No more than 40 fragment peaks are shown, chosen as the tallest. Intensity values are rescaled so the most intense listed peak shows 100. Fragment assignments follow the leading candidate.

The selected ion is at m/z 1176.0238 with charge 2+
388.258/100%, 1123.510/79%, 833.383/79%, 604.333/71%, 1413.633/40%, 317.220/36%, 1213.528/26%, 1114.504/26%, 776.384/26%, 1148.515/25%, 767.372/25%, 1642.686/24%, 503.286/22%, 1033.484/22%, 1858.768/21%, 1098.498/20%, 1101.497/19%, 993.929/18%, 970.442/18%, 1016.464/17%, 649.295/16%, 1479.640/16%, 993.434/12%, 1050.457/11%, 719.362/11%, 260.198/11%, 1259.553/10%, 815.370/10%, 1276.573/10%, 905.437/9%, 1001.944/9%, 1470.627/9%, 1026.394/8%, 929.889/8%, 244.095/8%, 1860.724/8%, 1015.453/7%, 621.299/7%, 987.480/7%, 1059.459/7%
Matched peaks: 260.20 -> y2, 317.22 -> y3, 388.26 -> y4, 503.29 -> y5, 604.33 -> y6, 719.36 -> y7, 776.38 -> y8, 1033.48 -> y10, 1148.52 -> y11, 1276.57 -> y12, 1413.63 -> y13, 649.30 -> b6, 1016.46 -> y10-NH3, 1259.55 -> y12-NH3, 621.30 -> a6, 244.10 -> int. DQ
Possible peptides: {"KDQGGYTM(cam)HQDQEGDTDAGLK": "45%", "(cam)-KDQGGYTMHQDQEGDTDAGLK": "20%"}
Localization is not certain.

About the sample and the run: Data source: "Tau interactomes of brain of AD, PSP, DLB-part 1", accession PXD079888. The material is from Homo sapiens. Experimental condition: material: postmortem brain; clinical group: progressive supranuclear palsy; treatment: pull-down with T18 anti-misfolded tau antibody. Enzyme used for proteolysis: trypsin. Setup: Q Exactive, HCD.